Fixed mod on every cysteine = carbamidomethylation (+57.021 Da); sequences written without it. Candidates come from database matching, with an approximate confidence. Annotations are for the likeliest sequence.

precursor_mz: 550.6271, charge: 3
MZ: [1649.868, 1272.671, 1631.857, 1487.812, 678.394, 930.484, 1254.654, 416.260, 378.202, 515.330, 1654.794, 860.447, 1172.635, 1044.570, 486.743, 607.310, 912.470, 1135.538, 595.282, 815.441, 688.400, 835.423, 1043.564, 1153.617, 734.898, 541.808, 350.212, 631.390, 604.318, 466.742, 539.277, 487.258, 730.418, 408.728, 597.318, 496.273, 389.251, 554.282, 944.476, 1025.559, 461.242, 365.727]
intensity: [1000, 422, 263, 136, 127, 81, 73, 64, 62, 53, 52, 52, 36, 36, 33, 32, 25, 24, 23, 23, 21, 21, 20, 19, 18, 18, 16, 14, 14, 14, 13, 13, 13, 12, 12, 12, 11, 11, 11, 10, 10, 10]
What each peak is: 416.260 y4 | 515.330 y5 +V | 678.394 y6 +Y | 930.484 y8 +DH | 1043.564 y9 +I | 1272.671 y11 +TQ | 496.273 y12+++ +K[hydroxyisobutyryl] | 378.202 b2 +YK[hydroxyisobutyryl] | 607.310 b4 +TQ | 835.423 b6 +ID | 486.743 b7++ +H | 1135.538 b8 +Y | 912.470 y8-H2O | 1025.559 y9-H2O | 1153.617 y10-H2O | 1254.654 y11-H2O | 734.898 y12-H2O++ | 461.242 b3-H2O | 350.212 a2 | 1649.868 precursor
Proposed peptide: YK[hydroxyisobutyryl]TQIDHYVGIAR
Probability correct: 85%
Modifications: hydroxyisobutyrylation on K2
Molecular formula: C75H116N20O22
Calculated monoisotopic mass: 1648.8573 Da
Intensity explained: 72%
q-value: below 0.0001
Taxon: Mus musculus
Order taken from the database: T3-Q4, G10-R13

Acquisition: The origin of the sample is Mus musculus. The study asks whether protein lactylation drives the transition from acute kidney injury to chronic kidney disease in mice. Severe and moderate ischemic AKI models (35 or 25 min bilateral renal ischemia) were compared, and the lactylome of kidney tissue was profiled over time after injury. Protein digestion was performed with trypsin. Acquisition instrument: timsTOF Pro. These are deconvoluted peaks, so an ion of higher charge, the precursor included, can appear at its 1+ m/z.